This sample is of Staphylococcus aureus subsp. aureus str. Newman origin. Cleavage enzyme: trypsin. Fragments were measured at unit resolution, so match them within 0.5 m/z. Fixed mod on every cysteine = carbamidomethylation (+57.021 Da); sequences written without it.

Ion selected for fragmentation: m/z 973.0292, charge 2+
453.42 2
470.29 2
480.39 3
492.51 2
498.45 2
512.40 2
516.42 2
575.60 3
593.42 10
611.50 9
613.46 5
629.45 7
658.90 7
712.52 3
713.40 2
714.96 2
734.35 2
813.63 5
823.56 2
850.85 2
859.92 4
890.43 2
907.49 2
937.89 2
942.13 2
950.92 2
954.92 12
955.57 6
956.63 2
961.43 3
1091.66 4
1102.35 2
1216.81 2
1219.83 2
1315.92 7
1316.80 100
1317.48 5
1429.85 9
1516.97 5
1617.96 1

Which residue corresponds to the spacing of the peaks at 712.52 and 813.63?
That is a gap of 101.11, so it matches threonine (T) (residue mass 101.05).

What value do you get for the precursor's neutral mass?
By the relation M = (m/z − 1.00728) × 2, M is 1944.044 Da.

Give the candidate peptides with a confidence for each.
ILTTSLPQDYTVTLVDR(+10)
Conf.: near certain
Next best: none close

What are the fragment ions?
b5-H2O 498.45; y4 512.40; b5 516.42; b6-H2O 611.50; y5 613.46; b6 629.45; y11++ 658.90; y6 712.52; y6 isotope 713.40; y7 813.63; y15++ 859.92; y9 1091.66; b12-NH3 1315.92; y11 1316.80; y12 1429.85; y13 1516.97

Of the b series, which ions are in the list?
b5 and b6.

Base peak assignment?
m/z 1316.80 corresponds to y11, i.e. the last 11 residues (PQDYTVTLVDR), charge 1+.